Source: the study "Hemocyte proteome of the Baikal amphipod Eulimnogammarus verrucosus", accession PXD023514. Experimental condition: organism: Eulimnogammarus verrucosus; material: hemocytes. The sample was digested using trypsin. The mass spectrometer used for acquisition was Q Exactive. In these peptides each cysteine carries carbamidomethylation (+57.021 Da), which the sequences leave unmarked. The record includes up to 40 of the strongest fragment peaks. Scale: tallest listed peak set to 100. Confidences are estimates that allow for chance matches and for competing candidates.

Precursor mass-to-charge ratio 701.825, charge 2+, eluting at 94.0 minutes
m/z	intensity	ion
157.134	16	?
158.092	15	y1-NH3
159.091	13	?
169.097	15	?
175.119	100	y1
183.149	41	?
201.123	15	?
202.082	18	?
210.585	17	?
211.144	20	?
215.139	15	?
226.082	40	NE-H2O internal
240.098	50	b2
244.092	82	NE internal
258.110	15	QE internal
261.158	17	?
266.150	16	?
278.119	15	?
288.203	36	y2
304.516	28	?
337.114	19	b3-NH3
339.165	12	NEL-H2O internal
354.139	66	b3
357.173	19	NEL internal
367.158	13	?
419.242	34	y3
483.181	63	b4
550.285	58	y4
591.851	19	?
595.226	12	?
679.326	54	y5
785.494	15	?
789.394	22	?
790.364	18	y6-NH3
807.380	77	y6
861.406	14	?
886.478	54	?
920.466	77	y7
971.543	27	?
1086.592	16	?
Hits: {"(-17.03)-QQNELQEMMIR": "very high"}
Modified residues: cyclisation to pyroglutamate on the N-terminus
Elemental formula: C57H95N17O20S2
Theoretical neutral mass: 1401.6381 Da
Share of listed intensity explained: 66%
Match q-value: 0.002
Observed mass: 1401.635 Da